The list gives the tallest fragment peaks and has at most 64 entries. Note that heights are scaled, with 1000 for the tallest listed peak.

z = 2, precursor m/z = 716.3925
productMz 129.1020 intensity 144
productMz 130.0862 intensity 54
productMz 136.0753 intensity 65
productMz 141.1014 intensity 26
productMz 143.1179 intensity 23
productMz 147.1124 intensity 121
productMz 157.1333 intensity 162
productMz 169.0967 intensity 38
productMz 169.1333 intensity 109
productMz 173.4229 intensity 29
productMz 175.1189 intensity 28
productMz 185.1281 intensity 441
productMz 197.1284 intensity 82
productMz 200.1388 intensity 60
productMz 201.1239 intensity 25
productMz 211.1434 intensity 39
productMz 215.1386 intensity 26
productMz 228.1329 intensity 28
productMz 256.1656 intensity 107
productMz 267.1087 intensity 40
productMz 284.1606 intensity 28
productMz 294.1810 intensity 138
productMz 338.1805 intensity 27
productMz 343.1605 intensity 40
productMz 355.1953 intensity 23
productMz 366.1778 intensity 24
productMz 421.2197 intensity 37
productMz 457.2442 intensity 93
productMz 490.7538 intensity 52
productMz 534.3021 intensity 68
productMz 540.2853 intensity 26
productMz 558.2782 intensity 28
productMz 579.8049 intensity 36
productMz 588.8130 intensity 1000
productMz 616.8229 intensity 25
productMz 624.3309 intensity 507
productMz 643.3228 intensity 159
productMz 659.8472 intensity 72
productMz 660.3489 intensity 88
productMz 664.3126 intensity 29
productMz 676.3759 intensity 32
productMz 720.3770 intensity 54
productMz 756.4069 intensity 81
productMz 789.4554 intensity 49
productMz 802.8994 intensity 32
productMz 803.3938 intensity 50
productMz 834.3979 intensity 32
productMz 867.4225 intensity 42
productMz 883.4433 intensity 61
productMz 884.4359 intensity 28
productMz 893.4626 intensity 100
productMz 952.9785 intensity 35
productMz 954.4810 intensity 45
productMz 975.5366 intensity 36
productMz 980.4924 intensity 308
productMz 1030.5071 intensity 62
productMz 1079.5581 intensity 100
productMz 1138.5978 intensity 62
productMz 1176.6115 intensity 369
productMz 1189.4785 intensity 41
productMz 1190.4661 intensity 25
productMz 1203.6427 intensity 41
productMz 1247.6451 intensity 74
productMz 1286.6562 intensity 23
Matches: {"LAAPVSHIWYFK": "very high, 99%"}
Theoretical neutral mass: 1430.7711 Da
Error: -0.4 ppm
Matched intensity: 84%
Cleavages seen: 11 of 11
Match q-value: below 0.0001
Measured neutral mass: 1430.770 Da
Residues the ladder does not order: none
Peak labels:
productMz 129.1020 intensity 144 label y1-H2O
productMz 130.0862 intensity 54 label y1-NH3
productMz 136.0753 intensity 65 label immonium Y
productMz 141.1014 intensity 26 label internal-AP-CO
productMz 143.1179 intensity 23 label ?
productMz 147.1124 intensity 121 label y1
productMz 157.1333 intensity 162 label a2
productMz 169.0967 intensity 38 label internal-AP
productMz 169.1333 intensity 109 label internal-PV-CO
productMz 173.4229 intensity 29 label ?
productMz 175.1189 intensity 28 label ?
productMz 185.1281 intensity 441 label b2
productMz 197.1284 intensity 82 label internal-PV
productMz 200.1388 intensity 60 label ?
productMz 201.1239 intensity 25 label ?
productMz 211.1434 intensity 39 label ?
productMz 215.1386 intensity 26 label ?
productMz 228.1329 intensity 28 label ?
productMz 256.1656 intensity 107 label b3
productMz 267.1087 intensity 40 label ?
productMz 284.1606 intensity 28 label internal-PVS
productMz 294.1810 intensity 138 label y2
productMz 338.1805 intensity 27 label internal-SHI
productMz 343.1605 intensity 40 label ?
productMz 355.1953 intensity 23 label internal-APVS
productMz 366.1778 intensity 24 label ?
productMz 421.2197 intensity 37 label internal-PVSH
productMz 457.2442 intensity 93 label y3
productMz 490.7538 intensity 52 label y7^2
productMz 534.3021 intensity 68 label internal-PVSHI
productMz 540.2853 intensity 26 label y8^2
productMz 558.2782 intensity 28 label ?
productMz 579.8049 intensity 36 label y9-H2O^2
productMz 588.8130 intensity 1000 label y9^2
productMz 616.8229 intensity 25 label ?
productMz 624.3309 intensity 507 label y10^2
productMz 643.3228 intensity 159 label y4
productMz 659.8472 intensity 72 label y11^2
productMz 660.3489 intensity 88 label y11^2 iso1
productMz 664.3126 intensity 29 label ?
productMz 676.3759 intensity 32 label b7
productMz 720.3770 intensity 54 label internal-PVSHIW
productMz 756.4069 intensity 81 label y5
productMz 789.4554 intensity 49 label b8
productMz 802.8994 intensity 32 label ?
productMz 803.3938 intensity 50 label ?
productMz 834.3979 intensity 32 label ?
productMz 867.4225 intensity 42 label ?
productMz 883.4433 intensity 61 label ?
productMz 884.4359 intensity 28 label ?
productMz 893.4626 intensity 100 label y6
productMz 952.9785 intensity 35 label ?
productMz 954.4810 intensity 45 label ?
productMz 975.5366 intensity 36 label b9
productMz 980.4924 intensity 308 label y7
productMz 1030.5071 intensity 62 label ?
productMz 1079.5581 intensity 100 label y8
productMz 1138.5978 intensity 62 label b10
productMz 1176.6115 intensity 369 label y9
productMz 1189.4785 intensity 41 label ?
productMz 1190.4661 intensity 25 label ?
productMz 1203.6427 intensity 41 label ?
productMz 1247.6451 intensity 74 label y10
productMz 1286.6562 intensity 23 label ?

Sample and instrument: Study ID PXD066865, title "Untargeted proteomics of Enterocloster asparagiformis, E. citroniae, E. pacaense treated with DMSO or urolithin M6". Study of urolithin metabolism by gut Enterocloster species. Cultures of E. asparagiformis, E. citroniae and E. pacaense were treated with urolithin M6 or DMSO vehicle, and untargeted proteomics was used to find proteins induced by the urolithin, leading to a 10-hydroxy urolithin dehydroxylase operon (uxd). Sample details: material: cell lysate; treatment: vehicle (DMSO); time: 4 h. The digest was prepared with trypsin. Measured on Orbitrap Fusion.